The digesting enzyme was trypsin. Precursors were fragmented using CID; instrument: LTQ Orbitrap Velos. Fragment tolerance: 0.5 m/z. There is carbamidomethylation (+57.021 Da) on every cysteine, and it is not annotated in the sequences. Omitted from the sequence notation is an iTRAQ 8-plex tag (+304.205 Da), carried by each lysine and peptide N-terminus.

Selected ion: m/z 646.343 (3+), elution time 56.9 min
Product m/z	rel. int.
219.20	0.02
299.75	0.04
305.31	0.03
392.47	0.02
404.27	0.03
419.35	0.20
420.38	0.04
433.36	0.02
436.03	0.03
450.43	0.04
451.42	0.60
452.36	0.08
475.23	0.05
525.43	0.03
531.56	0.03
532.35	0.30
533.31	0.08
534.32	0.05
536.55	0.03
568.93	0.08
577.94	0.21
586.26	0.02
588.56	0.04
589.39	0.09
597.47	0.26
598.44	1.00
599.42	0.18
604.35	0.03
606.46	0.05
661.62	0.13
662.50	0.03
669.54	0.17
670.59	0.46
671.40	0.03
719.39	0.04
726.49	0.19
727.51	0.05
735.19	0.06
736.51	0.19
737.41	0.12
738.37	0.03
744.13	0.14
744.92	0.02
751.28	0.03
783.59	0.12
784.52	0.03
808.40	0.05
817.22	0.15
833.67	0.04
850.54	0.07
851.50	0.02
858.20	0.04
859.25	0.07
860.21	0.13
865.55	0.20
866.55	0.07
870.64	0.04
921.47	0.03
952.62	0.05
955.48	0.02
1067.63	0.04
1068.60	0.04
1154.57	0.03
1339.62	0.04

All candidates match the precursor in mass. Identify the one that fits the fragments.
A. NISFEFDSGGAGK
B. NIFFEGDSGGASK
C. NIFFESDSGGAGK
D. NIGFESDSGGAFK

Pick D, NIGFESDSGGAFK.

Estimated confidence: very high, 99%
Matched peaks: 598.44 is y2, 451.42 is y1, 670.59 is b11(2+), 532.35 is b2, 597.47 is b9-H2O(2+), 577.94 is b8(2+), 419.35 is b1, 865.55 is b5, 736.51 is b4, 726.49 is y4, 599.42 is y2 iso1, 669.54 is y3, 744.13 is b12(2+), 661.62 is b11-H2O(2+), 783.59 is y5, 737.41 is b4 iso1, 589.39 is b3, 533.31 is b2 iso1, 568.93 is b8-H2O(2+), 452.36 is y1 iso1, 866.55 is b5 iso1, 952.62 is b6, 606.46 is b9(2+), 727.51 is y4 iso1, 1067.63 is b7, 1339.62 is b11, 420.38 is b1 iso1, 1068.60 is b7 iso1, 299.75 is y2(2+), 870.64 is y6, 1154.57 is b8, 784.52 is y5 iso1, 436.03 is y6(2+), 525.43 is b7-H2O(2+), 392.47 is y5(2+)